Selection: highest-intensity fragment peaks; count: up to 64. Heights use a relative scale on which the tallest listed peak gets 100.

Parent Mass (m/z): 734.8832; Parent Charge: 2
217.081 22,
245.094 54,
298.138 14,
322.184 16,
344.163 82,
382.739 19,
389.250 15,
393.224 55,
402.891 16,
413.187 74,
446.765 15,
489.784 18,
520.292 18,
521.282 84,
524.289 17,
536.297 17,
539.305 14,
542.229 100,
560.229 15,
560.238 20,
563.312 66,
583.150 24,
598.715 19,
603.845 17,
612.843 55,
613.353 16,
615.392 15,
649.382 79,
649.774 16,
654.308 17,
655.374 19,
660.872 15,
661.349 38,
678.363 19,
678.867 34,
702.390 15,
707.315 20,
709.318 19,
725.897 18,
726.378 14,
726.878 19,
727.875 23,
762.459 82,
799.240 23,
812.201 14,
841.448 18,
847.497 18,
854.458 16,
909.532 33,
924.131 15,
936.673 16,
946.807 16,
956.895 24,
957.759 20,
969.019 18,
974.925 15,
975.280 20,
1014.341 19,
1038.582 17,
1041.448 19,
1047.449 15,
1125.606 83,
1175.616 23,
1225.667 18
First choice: (ac)-AMVSEFLKQARF
Reliability: 99%
Precursor mass error: -1.8 ppm | Bond coverage: 10 of 11 | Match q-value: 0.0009 | Source protein: Annexin A1 (Anxa1, P10107) | Position in protein: 2-13 | Taxon: Mus musculus | Residues the ladder does not order: R11-F12
Annotated peaks: 217.081 int. SE, 245.094 b2, 322.184 y2, 344.163 b3, 393.224 y3, 413.187 b4-H2O, 521.282 y4, 542.229 b5-H2O, 560.238 b5, 563.312 y9²⁺, 603.845 y10-H2O²⁺, 612.843 y10²⁺, 649.382 y5, 678.363 y11²⁺, 707.315 b6, 726.378 prec-NH3²⁺, 726.878 prec-NH3²⁺ isotope, 762.459 y6, 909.532 y7, 1038.582 y8, 1125.606 y9

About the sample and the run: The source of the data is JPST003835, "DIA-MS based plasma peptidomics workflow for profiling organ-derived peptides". The sample was obtained from Mus musculus. Conditions of this sample: material: plasma; extract: endogenous peptide extract. Protease: none. Spectra from timsTOF HT.